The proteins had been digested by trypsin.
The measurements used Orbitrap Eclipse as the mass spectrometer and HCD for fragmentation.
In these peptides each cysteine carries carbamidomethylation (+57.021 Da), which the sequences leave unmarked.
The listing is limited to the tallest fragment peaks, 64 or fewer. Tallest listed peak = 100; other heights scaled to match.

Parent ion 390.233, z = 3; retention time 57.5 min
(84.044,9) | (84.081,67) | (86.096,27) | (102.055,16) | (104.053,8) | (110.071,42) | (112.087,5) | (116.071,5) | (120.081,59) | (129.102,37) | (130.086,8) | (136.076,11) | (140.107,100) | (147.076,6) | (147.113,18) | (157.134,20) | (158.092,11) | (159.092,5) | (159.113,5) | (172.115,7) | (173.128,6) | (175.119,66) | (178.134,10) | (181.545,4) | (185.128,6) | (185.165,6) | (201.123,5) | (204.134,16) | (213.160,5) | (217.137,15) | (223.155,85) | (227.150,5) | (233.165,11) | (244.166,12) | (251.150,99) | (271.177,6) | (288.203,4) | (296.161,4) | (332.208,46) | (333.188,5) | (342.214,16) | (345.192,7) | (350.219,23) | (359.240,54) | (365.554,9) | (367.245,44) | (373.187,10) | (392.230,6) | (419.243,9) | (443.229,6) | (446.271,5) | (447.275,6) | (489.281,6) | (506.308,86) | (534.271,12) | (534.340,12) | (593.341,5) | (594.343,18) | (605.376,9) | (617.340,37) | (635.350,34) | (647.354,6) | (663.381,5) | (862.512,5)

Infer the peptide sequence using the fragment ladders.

Precursor: m/z 390.233; charge: 3+; neutral mass: 1167.677 Da.

y ladder (C-terminus first), start = water + proton (19.018):
y1 175.119: +156.101 = R
y? 359.240: +184.121 = a gap consistent with A + L/I
y? 506.308: +147.068 = F
y? 635.350: +129.042 = E
Whole peptide (MH+) minus the last y ion: 533.33 = residues not identified by this step

b series, read from the N-terminus, beginning at a proton (1.007):
b2 251.150: +250.143 = a gap consistent with H + L/I
b3 350.219: +99.069 = V
b? 534.340: +184.121 = a gap consistent with A + L/I
b? 663.381: +129.041 = E
Whole peptide (MH+, less water) minus the last b ion: 487.29 = residues not identified by this step

What the steps support is [250.143]V[184.121]EF[184.121]R; they leave the rest open.

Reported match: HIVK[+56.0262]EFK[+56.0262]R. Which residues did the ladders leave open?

- HI: calculated 250.143, observed 250.143
- K[+56.0262]: calculated 184.121, observed 184.121
- K[+56.0262]: calculated 184.121, observed 184.121
The peptide's calculated mass is 1167.676 Da.

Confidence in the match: 0.90
Ions assigned:
y1 175.119
y2 359.240
y3 506.308
y4 635.350
b2 251.150
b3 350.219
b4 534.340
b5 663.381
y1-NH3 158.092
y2-NH3 342.214
y3-NH3 489.281
y4-H2O 617.340
b3-H2O 332.208
a2 223.155
int. IV-CO 185.165
int. IV 213.160
Imm-E-H2O 84.044
Imm-L/I 86.096
Imm-E 102.055
Imm-H 110.071
Imm-R-NH3 112.087
Imm-F 120.081